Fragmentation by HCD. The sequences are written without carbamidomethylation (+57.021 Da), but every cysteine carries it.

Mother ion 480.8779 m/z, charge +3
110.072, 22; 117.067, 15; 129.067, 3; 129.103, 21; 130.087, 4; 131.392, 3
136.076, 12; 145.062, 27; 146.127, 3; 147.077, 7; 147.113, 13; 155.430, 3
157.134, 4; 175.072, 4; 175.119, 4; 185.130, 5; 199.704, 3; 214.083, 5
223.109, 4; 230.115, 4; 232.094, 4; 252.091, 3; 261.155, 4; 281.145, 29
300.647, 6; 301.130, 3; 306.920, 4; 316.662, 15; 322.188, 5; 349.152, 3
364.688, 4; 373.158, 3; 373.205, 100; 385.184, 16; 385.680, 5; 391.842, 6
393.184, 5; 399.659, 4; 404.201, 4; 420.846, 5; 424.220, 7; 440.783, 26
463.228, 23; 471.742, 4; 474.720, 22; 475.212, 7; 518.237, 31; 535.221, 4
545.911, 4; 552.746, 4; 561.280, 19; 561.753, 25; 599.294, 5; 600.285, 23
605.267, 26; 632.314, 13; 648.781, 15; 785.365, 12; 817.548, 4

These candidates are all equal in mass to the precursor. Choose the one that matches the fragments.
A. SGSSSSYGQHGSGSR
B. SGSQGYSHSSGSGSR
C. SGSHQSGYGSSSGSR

A
Compare the matched b and y ions: 13 for A, 6 for B and 5 for C.

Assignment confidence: near certain
Assignments:
- 110.072: imm(H)
- 117.067: a2
- 136.076: imm(Y)
- 145.062: b2
- 147.077: int SS-CO
- 175.072: int SS
- 175.119: y1
- 214.083: b3-H2O
- 223.109: y5-H2O^2
- 232.094: b3
- 300.647: y6^2
- 349.152: int YGQ
- 393.184: y8^2
- 463.228: y5
- 474.720: y9^2
- 518.237: y10^2
- 552.746: y11-H2O^2
- 561.753: y11^2
- 600.285: y6
- 605.267: y12^2
- 648.781: y13^2
- 785.365: y8